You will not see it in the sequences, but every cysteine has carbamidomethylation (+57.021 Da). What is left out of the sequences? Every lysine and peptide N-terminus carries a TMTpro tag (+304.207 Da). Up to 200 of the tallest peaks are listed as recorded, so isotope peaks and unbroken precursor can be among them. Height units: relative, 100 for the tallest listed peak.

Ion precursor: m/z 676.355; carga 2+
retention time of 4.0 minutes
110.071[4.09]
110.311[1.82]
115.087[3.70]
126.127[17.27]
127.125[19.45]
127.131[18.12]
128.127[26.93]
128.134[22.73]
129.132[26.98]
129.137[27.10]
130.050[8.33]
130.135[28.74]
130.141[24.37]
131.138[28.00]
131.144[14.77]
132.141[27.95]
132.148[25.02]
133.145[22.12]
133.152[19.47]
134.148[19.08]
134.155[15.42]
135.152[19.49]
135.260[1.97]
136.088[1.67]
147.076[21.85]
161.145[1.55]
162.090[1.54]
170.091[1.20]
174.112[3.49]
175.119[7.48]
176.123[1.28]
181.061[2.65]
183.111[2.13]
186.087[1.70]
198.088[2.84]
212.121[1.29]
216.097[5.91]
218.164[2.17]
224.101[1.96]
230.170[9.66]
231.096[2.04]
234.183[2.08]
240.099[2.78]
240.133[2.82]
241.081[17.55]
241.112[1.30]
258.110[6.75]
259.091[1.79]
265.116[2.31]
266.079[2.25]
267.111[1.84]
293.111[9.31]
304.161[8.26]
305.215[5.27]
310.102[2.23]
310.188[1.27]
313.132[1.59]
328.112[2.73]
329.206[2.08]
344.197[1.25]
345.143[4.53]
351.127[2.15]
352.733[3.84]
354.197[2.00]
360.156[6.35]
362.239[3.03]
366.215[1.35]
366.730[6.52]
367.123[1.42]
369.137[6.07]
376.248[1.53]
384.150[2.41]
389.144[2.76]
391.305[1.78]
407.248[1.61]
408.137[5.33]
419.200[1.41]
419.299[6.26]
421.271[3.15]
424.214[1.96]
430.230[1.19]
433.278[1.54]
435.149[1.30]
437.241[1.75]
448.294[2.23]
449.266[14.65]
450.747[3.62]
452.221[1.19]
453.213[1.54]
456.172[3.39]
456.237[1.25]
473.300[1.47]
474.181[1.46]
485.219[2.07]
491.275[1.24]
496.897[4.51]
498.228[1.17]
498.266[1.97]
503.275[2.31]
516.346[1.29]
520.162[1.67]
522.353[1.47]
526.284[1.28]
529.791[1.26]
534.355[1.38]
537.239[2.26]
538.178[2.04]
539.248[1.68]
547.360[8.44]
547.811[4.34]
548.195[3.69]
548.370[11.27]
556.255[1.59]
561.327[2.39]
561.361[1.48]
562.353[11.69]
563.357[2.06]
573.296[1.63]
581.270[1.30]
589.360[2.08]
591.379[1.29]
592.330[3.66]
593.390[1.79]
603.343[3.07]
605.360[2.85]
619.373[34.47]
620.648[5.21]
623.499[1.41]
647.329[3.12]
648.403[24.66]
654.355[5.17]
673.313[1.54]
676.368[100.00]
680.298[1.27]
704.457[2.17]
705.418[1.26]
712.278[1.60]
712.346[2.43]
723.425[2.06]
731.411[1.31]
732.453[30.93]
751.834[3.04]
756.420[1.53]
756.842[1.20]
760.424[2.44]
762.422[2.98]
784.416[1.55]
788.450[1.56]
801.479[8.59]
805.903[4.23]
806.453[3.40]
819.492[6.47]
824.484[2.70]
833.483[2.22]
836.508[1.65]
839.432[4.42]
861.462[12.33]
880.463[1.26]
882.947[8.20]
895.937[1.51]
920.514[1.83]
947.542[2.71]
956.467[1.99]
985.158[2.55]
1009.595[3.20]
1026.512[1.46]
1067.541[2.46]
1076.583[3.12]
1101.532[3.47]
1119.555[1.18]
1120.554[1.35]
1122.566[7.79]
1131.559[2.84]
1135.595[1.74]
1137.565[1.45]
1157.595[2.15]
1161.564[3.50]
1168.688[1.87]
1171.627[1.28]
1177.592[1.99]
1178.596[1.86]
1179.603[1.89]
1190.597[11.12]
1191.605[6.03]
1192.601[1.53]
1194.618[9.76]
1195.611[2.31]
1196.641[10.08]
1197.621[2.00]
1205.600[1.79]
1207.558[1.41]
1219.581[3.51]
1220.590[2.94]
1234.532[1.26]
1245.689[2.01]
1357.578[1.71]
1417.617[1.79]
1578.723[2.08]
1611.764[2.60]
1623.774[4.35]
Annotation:
147.08 y1
362.24 b1
449.27 b2
562.35 b3
619.37 b4
732.45 b5
819.49 b6
947.54 b7
1076.58 b8
258.11 y2-18
259.09 y2-17
801.48 b6-18
421.27 a2
534.36 a3
591.38 a4
704.46 a5
474.18 int SQEE
305.22 cleaved tag
126.13 reporter
127.13 reporter
127.13 reporter
128.13 reporter
128.13 reporter
129.13 reporter
129.14 reporter
130.14 reporter
130.14 reporter
131.14 reporter
131.14 reporter
132.14 reporter
132.15 reporter
133.15 reporter
133.15 reporter
134.15 reporter
134.16 reporter
135.15 reporter
563.36 b3 isotope
Putative peptide: GSLGISQEEQ - 99%
Modifications: only the fixed ones
Theoretical neutral mass: 1350.6952 Da
Matched intensity: 48%
Protein match: Maspardin (SPG21, Q9NZD8)
Residues: 299-308
Neutral mass: 1350.695 Da
Residues whose order the peaks leave open: none

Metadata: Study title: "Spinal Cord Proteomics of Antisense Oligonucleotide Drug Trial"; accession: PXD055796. Sample species: Homo sapiens. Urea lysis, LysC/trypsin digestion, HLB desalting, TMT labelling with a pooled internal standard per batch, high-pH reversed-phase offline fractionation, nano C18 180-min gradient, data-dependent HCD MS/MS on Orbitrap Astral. Experimental condition: run type: fraction series; material: spinal cord tissue; extract: high-pH reversed-phase peptide fraction; fraction: 49. Proteins were proteolysed with trypsin. The mass spectrometer used was Orbitrap Astral, with HCD as the fragmentation method.